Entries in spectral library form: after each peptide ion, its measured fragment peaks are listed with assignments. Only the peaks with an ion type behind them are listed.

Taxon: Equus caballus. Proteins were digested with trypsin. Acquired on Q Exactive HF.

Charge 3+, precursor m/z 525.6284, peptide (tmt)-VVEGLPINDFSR
112.087 2 immonium R-NH3
120.081 8 immonium F
158.092 4 y1-NH3
175.119 13 y1
183.149 44 int(LP-CO)
202.082 1 int(ND-CO)
211.144 7 int(LP)
230.077 7 int(ND)
230.170 21 cleaved tag
235.107 3 int(FS)
245.124 6 y2-NH3
262.151 5 y2
301.243 16 a1
325.187 3 int(PIN)
329.238 31 b1
343.161 3 int(IND)
377.145 4 int(NDF)
391.208 2 y3-H2O
392.192 3 y3-NH3
400.312 4 a2
409.219 32 y3
424.716 5 y7^2+
428.307 22 b2
440.213 4 int(PIND)
507.219 2 y4-NH3
529.354 5 a3
557.349 35 b3
586.375 4 a4
614.371 100 b4
620.279 2 y5-H2O
621.262 7 y5-NH3
638.289 52 y5
699.459 22 a5
709.444 1 b5-H2O
727.454 27 b5
734.345 2 y6-NH3
751.373 27 y6
830.415 2 y7-H2O
831.400 3 y7-NH3
848.426 29 y7
How sure: 0.99

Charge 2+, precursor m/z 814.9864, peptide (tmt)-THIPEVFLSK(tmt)
110.072 22 immonium H
120.081 3 immonium F
199.107 2 int(PE-CO)
223.155 10 int(HI-CO)
227.102 8 int(PE)
230.170 59 cleaved tag
251.150 7 int(HI)
303.223 8 a1
326.171 10 int(PEV)
331.218 28 b1
376.275 20 y1
440.282 20 a2
445.296 1 y2-H2O
450.266 11 b2-H2O
463.307 25 y2
468.276 100 b2
473.239 6 int(PEVF)
553.366 26 a3
563.350 2 b3-H2O
576.391 15 y3
581.360 50 b3
586.323 3 int(PEVFL)
723.460 18 y4
805.989 2 parent-H2O^2+
807.455 6 b5
822.528 10 y5
878.530 2 a6
906.524 4 b6
951.570 4 y6
1030.613 4 y7-H2O
1048.623 95 y7
1053.594 3 b7
1161.708 9 y8
1166.680 3 b8
1298.768 4 y9
How sure: 0.99

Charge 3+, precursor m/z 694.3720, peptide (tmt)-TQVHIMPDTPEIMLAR
110.072 100 immonium H
158.092 1 y1-NH3
175.119 11 y1
185.092 3 int(PD-CO)
199.108 2 int(TP)
213.087 11 int(PD)
217.137 2 int(IM-CO)
223.155 3 int(HI-CO)
227.102 6 int(PE)
229.129 1 y2-NH3
230.170 21 cleaved tag
245.132 2 int(IM)
246.156 2 y2
251.150 2 int(HI)
296.124 3 int(PDT-H2O)
314.134 7 int(PDT)
328.150 2 int(TPE)
331.217 3 b1
340.186 6 int(PEI)
342.214 1 y3-NH3
344.127 1 int(MPD)
348.205 66 b4^2+
359.239 2 y3
404.747 9 b5^2+
415.233 2 y7^2+
431.281 2 a2
459.276 24 b2
470.268 1 b6^2+
471.227 3 int(PEIM)
490.280 4 y4
530.350 14 a3
540.230 3 int(PDTPE)
558.344 65 b3
584.310 2 int(PEIML)
603.364 11 y5
653.313 2 int(PDTPEI)
732.407 5 y6
780.492 2 a5
808.488 6 b5
812.432 2 y7-NH3
829.459 26 y7
912.501 2 y8-H2O
930.507 29 y8
939.528 3 b6
1028.506 2 y9-NH3
1045.534 9 y9
1124.576 2 y10-H2O
1125.559 1 y10-NH3
1142.587 51 y10
1273.628 15 y11
1386.713 4 y12
How sure: 0.99

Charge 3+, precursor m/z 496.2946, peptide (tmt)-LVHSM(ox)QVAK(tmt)
110.072 100 immonium H
207.088 2 int(HS-H2O)
225.098 6 int(HS)
230.170 70 cleaved tag
235.075 5 int(SM(ox))
237.134 2 int(VH)
290.194 37 b3^2+
315.259 11 a1
324.705 27 b4-H2O^2+
333.710 30 b4^2+
343.254 34 b1
363.133 2 int(SM(ox)Q)
376.275 35 y1
398.223 11 b5-H2O^2+
407.228 9 b5^2+
414.327 11 a2
442.322 80 b2
447.312 81 y2
471.257 5 b6^2+
546.381 32 y3
551.387 9 a3
579.381 21 b3
648.402 3 b4-H2O
656.431 2 y4-H2O
657.413 18 y4-NH3
666.412 7 b4
674.440 11 y4
749.452 4 b5-CH4SO
757.477 6 y5-CH4SO
844.510 5 y6-CH4SO
How sure: 0.99